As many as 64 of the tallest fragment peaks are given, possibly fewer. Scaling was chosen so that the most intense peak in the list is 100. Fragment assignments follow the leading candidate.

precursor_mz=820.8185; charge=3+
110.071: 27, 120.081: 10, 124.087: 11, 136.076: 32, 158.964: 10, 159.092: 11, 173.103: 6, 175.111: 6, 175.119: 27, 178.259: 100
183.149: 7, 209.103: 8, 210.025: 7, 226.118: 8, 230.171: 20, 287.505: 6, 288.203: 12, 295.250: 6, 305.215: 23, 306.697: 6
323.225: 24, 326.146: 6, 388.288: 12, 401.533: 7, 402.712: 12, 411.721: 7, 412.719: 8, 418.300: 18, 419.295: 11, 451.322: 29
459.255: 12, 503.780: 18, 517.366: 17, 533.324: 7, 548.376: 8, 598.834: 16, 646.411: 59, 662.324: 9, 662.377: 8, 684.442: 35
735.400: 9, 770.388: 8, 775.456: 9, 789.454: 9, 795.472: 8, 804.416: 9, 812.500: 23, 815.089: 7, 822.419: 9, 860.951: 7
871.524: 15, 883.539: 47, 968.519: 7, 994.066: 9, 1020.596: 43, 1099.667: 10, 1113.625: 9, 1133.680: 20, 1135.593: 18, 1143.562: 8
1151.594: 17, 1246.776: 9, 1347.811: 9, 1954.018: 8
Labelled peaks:
m/z 110.07: imm. H
m/z 175.12: y1
m/z 209.10: internal HA
m/z 226.12: internal PQ
m/z 288.20: y2
m/z 305.22: intact tag
m/z 418.30: b1
m/z 517.37: b2
m/z 646.41: b3
m/z 684.44: y6
m/z 789.45: b11^2+
m/z 812.50: y7
m/z 871.52: b5
m/z 883.54: y8
m/z 994.07: b15^2+
m/z 1020.60: y9
m/z 1113.63: b7
m/z 1133.68: y10
m/z 1246.78: y11
m/z 1347.81: y12
Sequences that fit:
1. [TMTpro]-LVEPQNQTLLHAQPIVSIR, very strong
Modifications: a TMTpro tag on the N-terminus; Calculated monoisotopic mass: 2459.4185 Da; Precursor error: +6.2 ppm; Stretches of unproven order: P4-Q5, N6-Q7, P14-I15, V16-S17

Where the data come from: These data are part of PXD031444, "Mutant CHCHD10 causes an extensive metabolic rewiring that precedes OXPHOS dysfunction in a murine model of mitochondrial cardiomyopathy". The analysed material came from Mus musculus. Cleavage enzyme: trypsin. Tandem mass spectra were obtained on Orbitrap Fusion Lumos by means of HCD fragmentation.